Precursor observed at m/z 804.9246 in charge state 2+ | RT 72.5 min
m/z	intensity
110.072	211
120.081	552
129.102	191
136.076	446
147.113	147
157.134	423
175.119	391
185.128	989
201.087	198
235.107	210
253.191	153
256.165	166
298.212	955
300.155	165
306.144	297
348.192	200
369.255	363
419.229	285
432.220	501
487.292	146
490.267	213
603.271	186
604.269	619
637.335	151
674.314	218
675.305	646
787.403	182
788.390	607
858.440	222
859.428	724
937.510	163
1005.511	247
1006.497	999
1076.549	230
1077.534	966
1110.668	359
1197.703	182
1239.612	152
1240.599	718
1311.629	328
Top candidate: ALLAYAFALAGN(+0.98)QER (98%)
Molecular formula: C73H113N19O22
Error: +2.4 ppm
Share of listed intensity explained: 73%
Cleavages seen: 11 of 14
Protein match: Alpha-2-macroglobulin (A2M, Q7SIH1)
Taxon: Bos taurus
Precursor neutral mass: 1607.835 Da
Order not shown by the fragments: A1-L2, G11-N12, Q13-E14
Assigned peaks:
110.072	211	unknown
120.081	552	Imm-F
129.102	191	unknown
136.076	446	Imm-Y
147.113	147	unknown
157.134	423	a2+
175.119	391	y1+
185.128	989	b2+
201.087	198	unknown
235.107	210	int AY
253.191	153	unknown
256.165	166	int ALA
298.212	955	b3+
300.155	165	unknown
306.144	297	int AYA
348.192	200	int LAY
369.255	363	unknown
419.229	285	int LAYA
432.220	501	y3+
487.292	146	unknown
490.267	213	unknown
603.271	186	unknown
604.269	619	y5+
637.335	151	unknown
674.314	218	unknown
675.305	646	y6+
787.403	182	unknown
788.390	607	y7+
858.440	222	unknown
859.428	724	y8+
937.510	163	unknown
1005.511	247	unknown
1006.497	999	y9+
1076.549	230	unknown
1077.534	966	y10+
1110.668	359	unknown
1197.703	182	unknown
1239.612	152	unknown
1240.599	718	y11+
1311.629	328	y12+

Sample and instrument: Organisms in this study: Homo sapiens and Mus musculus. Sample details: strain: 4T1 (breast cancer cell line); material: exosomes from cell culture supernatant; extract: sequential ultracentrifugation, tryptic digest. The proteins had been digested by trypsin. The data were collected using HCD fragmentation.